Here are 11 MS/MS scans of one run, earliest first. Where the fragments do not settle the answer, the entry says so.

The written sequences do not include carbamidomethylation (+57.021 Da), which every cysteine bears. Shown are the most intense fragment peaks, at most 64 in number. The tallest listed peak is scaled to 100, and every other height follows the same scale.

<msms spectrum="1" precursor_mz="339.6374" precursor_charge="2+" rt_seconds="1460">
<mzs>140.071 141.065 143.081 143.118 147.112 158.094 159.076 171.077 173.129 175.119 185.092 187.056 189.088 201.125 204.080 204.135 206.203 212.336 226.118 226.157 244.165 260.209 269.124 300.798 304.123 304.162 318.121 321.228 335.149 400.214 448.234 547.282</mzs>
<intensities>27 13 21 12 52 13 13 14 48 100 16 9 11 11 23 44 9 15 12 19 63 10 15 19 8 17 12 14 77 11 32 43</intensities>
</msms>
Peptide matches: unknown

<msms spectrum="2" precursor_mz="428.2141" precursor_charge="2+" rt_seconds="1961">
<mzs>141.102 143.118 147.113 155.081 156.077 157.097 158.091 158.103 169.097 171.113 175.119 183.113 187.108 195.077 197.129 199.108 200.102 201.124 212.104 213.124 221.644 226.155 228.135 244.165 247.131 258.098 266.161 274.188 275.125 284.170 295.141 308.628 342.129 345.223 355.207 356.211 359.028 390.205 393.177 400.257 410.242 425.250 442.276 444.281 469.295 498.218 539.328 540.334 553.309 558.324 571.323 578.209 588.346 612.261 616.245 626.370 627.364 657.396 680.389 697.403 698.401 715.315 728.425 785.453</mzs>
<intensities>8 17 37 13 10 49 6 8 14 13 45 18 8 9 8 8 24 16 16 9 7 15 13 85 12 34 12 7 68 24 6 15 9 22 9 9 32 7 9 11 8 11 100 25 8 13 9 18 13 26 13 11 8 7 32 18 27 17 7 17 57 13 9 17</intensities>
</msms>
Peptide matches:
1. LGGGPDDPK 30%
2. anything else 70%
Annotated peaks:
| m/z | ion |
|---|---|
| 143.118 | a2 |
| 147.113 | y1 |
| 171.113 | b2 |
| 226.155 | y2-H2O |
| 228.135 | b3 |
| 244.165 | y2 |
| 612.261 | b7 |

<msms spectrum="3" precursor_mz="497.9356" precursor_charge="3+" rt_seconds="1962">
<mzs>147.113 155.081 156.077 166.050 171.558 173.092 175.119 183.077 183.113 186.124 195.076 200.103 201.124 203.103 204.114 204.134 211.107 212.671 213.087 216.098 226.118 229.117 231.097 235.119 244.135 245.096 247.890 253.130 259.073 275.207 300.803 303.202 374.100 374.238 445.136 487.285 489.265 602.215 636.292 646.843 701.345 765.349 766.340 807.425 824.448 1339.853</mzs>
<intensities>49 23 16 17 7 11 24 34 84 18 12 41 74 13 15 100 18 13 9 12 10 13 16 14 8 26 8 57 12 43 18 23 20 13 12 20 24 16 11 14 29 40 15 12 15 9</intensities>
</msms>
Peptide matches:
1. AQGPSQVHSLPDKK 75%
2. anything else 25%
Annotated peaks:
| m/z | ion |
|---|---|
| 147.113 | y1 |
| 183.077 | b2-NH3 |
| 200.103 | b2 |
| 275.207 | y2 |
| 487.285 | y4 |
| 646.843 | y12++ |
| 807.425 | y7-NH3 |
| 824.448 | y7 |

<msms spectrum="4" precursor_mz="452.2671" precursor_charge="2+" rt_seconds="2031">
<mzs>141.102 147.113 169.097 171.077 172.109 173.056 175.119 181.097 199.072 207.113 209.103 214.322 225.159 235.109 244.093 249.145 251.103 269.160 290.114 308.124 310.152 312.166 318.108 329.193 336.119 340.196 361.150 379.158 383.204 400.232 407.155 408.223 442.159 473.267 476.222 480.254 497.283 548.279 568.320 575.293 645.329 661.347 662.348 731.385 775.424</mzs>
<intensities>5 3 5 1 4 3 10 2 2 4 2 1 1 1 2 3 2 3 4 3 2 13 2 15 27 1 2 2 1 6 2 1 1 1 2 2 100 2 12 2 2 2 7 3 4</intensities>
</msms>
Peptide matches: none found
Some peaks fit a peptide that may have been co-isolated: GDYAPAPGR, 2+, precursor 452.22. Ions: b2 173.056, y1 175.119, y3 329.193, b3 336.119, y4 400.232, b4 407.155, y5 497.283, y6 568.320, y7 731.385

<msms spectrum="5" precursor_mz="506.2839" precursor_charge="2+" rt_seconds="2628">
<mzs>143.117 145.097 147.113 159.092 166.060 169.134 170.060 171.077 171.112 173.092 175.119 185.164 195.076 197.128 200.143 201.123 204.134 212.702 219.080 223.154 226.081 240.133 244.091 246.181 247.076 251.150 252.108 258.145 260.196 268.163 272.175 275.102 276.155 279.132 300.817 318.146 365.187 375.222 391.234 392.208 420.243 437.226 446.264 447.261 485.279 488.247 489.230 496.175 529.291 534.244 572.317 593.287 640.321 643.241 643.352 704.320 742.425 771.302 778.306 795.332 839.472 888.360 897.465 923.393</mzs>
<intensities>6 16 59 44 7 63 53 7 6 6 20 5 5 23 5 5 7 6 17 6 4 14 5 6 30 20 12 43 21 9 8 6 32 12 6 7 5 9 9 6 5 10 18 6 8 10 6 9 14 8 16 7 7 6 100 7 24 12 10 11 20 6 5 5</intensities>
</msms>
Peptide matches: unknown

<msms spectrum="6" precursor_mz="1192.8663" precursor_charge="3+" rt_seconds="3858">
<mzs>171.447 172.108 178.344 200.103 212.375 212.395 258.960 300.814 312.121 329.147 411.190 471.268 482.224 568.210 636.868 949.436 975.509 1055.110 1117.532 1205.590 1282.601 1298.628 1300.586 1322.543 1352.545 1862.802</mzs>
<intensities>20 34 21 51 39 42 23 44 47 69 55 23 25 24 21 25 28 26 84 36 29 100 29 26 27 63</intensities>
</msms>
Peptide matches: unknown

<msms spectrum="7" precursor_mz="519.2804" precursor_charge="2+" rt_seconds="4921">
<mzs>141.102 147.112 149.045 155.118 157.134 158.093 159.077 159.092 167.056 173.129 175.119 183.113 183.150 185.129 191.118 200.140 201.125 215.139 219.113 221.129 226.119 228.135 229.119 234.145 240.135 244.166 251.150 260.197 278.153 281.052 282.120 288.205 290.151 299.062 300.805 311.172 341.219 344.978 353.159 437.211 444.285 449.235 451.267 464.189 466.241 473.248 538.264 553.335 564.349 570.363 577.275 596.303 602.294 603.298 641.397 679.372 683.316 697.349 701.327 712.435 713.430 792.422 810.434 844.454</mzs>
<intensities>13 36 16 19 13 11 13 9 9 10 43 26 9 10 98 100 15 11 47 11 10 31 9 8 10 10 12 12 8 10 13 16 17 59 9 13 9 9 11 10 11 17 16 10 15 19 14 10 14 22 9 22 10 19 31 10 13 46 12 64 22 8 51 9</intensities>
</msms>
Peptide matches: unknown

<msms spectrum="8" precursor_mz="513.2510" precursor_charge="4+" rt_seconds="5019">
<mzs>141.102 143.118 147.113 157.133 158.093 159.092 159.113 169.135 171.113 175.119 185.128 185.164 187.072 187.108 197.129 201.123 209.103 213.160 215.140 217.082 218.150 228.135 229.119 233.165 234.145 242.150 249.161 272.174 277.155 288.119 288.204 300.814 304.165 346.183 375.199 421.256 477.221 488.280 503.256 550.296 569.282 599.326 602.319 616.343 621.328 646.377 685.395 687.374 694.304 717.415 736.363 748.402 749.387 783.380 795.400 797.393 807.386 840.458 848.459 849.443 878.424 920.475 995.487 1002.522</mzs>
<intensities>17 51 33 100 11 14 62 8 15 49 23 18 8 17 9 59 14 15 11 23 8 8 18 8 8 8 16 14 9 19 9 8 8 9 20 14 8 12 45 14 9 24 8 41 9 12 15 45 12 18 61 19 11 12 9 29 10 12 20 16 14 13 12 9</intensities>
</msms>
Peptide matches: unidentified

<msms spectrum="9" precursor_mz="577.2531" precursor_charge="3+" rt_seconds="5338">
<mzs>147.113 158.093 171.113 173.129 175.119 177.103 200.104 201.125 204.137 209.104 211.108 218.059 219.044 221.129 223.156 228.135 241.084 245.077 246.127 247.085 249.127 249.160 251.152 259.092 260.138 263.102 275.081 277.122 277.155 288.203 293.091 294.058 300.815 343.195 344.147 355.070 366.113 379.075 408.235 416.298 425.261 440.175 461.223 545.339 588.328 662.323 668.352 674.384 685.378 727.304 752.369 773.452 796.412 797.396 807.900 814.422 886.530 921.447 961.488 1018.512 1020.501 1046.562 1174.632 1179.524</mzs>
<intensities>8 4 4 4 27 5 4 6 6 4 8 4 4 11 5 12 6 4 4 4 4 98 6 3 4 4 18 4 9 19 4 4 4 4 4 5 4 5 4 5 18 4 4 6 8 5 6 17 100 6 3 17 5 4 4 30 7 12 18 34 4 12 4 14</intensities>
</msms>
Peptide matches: none found
Some peaks fit a peptide that may have been co-isolated: VQEEAQCLVEELRK, 3+, precursor 577.63. Ions: y1 147.113, b2 228.135, y3 416.298, y4 545.339, y5 674.384, y6 773.452, y7 886.530, y8 1046.562, y9 1174.632

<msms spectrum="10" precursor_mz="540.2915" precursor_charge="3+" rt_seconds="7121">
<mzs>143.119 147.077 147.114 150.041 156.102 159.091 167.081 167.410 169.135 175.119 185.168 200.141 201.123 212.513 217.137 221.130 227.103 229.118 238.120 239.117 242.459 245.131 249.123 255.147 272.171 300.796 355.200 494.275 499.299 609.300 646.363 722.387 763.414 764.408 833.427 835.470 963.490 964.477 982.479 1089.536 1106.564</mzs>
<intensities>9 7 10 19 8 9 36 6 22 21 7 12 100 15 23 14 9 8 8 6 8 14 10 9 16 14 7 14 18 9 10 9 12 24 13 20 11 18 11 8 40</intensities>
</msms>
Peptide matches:
1. DIGVKPEFSFNIPR 90%
Annotated peaks:
| m/z | ion |
|---|---|
| 175.119 | y1 |
| 201.123 | a2 |
| 229.118 | b2 |
| 255.147 | y2-NH3 |
| 272.171 | y2 |
| 355.200 | int. KPE |
| 499.299 | y4 |
| 609.300 | b11-NH3++ |
| 646.363 | y5 |
| 1089.536 | y9-NH3 |
| 1106.564 | y9 |

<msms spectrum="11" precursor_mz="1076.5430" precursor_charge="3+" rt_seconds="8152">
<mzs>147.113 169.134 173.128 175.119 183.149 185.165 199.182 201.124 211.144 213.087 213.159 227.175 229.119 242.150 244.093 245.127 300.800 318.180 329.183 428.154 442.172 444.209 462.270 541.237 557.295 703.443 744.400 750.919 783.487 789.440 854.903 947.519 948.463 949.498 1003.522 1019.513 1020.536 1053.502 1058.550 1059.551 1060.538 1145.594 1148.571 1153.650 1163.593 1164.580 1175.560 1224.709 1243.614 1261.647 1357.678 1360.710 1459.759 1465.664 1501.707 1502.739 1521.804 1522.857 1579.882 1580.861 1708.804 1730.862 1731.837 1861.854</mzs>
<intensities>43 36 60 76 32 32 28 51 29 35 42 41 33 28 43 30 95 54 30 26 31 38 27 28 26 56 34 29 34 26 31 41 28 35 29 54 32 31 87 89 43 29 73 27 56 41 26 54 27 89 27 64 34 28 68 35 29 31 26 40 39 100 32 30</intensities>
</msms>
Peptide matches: no confident match

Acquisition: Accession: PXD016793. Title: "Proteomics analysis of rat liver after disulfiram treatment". This one is from Rattus norvegicus. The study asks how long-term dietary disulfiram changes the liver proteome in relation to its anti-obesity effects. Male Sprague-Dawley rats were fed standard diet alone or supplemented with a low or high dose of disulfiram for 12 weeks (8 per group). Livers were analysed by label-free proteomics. Experimental condition: strain: Sprague-Dawley; material: liver; treatment: disulfiram; dose: 100 mg/kg body weight; medium: standard diet; time: 12 weeks. Proteins were cut into peptides with trypsin. Fragmentation: HCD; instrument: Q Exactive.